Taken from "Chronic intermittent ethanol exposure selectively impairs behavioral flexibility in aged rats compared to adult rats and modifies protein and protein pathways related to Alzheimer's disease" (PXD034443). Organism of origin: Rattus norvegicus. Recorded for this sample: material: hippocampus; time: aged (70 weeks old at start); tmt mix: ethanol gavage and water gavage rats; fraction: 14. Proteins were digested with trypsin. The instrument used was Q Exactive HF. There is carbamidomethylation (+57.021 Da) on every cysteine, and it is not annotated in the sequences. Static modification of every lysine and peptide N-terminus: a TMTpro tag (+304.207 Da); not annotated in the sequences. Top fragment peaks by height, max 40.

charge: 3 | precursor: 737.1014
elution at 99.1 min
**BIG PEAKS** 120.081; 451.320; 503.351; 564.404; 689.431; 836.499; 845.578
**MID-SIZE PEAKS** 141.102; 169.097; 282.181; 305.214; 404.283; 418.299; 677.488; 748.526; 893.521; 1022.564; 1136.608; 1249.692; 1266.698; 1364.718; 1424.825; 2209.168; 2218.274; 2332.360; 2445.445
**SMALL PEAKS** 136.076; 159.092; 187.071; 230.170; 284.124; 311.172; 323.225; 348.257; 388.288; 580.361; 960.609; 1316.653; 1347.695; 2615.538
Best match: VVWFGENLDPAILK
Posterior probability: 0.99
Chemical formula: C93[13C]14H167N19[15N]4O26
Monoisotopic mass: 2208.2804 Da
Matched intensity: 73%
Backbone bonds with an ion: 13 of 13
Taxon: Rattus norvegicus
Observed mass: 2208.282 Da
Order not shown by the fragments: none
Interpreted peaks: 120.081 = F immonium; 141.102 = int(PA-CO); 159.092 = W immonium; 169.097 = int(PA); 187.071 = int(GE); 282.181 = int(PAI); 284.124 = int(DPA); 305.214 = tag ion; 404.283 = b1; 451.320 = y1; 503.351 = b2; 564.404 = y2; 677.488 = y3; 689.431 = b3; 748.526 = y4; 836.499 = b4; 845.578 = y5; 893.521 = b5; 960.609 = y6; 1022.564 = b6; 1136.608 = b7; 1249.692 = b8; 1347.695 = b9-NH3; 1364.718 = b9